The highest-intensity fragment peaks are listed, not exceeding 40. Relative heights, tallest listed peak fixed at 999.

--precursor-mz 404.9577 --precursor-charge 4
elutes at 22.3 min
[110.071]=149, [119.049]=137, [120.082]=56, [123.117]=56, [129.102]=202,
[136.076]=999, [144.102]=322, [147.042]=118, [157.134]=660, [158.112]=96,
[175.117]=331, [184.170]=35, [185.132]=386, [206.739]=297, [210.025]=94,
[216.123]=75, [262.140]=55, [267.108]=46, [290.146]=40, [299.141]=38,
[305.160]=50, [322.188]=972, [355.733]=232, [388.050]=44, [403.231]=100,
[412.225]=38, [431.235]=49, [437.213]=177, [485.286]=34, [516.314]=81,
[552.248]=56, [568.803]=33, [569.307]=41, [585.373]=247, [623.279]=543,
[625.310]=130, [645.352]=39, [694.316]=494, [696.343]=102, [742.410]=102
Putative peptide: YYGPHEKPELIDR
Probability correct: 99%
Alternative assignments: none
PTMs: none
Calculated monoisotopic mass: 1615.7995 Da
Precursor mass error: +1.4 ppm
Protein: Putative [LysW]-L-2-aminoadipate/[LysW]-L-glutamate phosphate reductase (lysY, Q8U0B6)
Protein positions: 106-118
Stretches of unproven order: Y1-P4, H5-K7
Identified fragments: y1 (175.117), y2 (290.146), y3 (403.231), y4 (516.314), y5 (645.352), y6 (742.410), y9^2+ (568.803), a2 (299.141), Imm-H (110.071), Imm-Y (136.076), y9^2+ isotope (569.307)

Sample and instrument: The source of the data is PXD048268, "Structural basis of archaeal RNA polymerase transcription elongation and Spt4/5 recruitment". Organism: Pyrococcus furiosus. Experimental condition: strain: HisOnly; material: His-tag affinity eluate from cell lysate; genotype: plasmid expressing 6xHis-tag only; treatment: pulldown bait: His-tag only (control); time: 12 hours growth; medium: half-strength SME with yeast extract, peptone, pyruvate; setting: 95 °C, anaerobic. Digestion was done with trypsin. The mass spectrometer used for acquisition was Q Exactive HF.